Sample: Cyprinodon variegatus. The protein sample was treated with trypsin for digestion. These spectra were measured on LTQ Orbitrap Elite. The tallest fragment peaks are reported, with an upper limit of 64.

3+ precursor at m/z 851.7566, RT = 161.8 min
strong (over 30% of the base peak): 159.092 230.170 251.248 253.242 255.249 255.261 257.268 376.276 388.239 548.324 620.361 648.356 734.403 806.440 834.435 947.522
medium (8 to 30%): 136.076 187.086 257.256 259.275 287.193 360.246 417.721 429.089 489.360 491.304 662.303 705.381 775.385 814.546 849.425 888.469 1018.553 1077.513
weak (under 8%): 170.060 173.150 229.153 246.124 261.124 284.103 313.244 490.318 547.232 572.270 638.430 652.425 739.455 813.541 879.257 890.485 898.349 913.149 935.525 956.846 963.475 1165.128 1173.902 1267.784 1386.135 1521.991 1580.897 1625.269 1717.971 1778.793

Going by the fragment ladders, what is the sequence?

The uncharged mass of the precursor at m/z 851.7566 (3+) is 2552.248 Da.

y series, read from the C-terminus, starting from water plus a proton (19.018):
y1 376.276: +357.258 = K(+229.16)
y2 491.304: +115.028 = D
y3 548.324: +57.020 = G
y4 734.403: +186.079 = W
y5 849.425: +115.022 = D
y6 963.475: +114.050 = N
y7 1077.513: +114.038 = N
From: last y ion; to: whole peptide (MH+); difference: 1475.74 = a gap of unknown composition

b ions in order from the N-terminus, measured from a proton (1.007):
b1 287.193: +286.186 = G with the terminal +229.16
b2 388.239: +101.046 = T
b4 648.356: +260.117 = perhaps L/I + M(+15.99), or P + Y (order unknown)
b5 834.435: +186.079 = W
b6 947.522: +113.087 = L/I
b7 1018.553: +71.031 = A

The complement of y 1077.513 lies 458.20 from b 1018.553: a gap of unknown composition

Together the steps give [+229.1629]-GT{260.117}WLA{458.20}NNDWGDK[+229.1629], with each open stretch written as its mass. Read L as L or I.

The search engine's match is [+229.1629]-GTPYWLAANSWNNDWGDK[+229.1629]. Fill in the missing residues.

PY weighs 260.116, for the gap of 260.117.
ANSW weighs 458.191, for the gap of 458.20.
Its calculated mass is 2552.249 Da, and the precursor gives 2552.248.

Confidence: 99%
Fragment ions:
136.08 → imm Y
159.09 → imm W
230.17 → whole tag
261.12 → int PY
287.19 → b1
360.25 → a2
376.28 → y1
388.24 → b2
491.30 → y2
548.32 → y3
620.36 → a4
648.36 → b4
734.40 → y4
806.44 → a5
834.44 → b5
849.43 → y5
947.52 → b6
963.48 → y6
1018.55 → b7
1077.51 → y7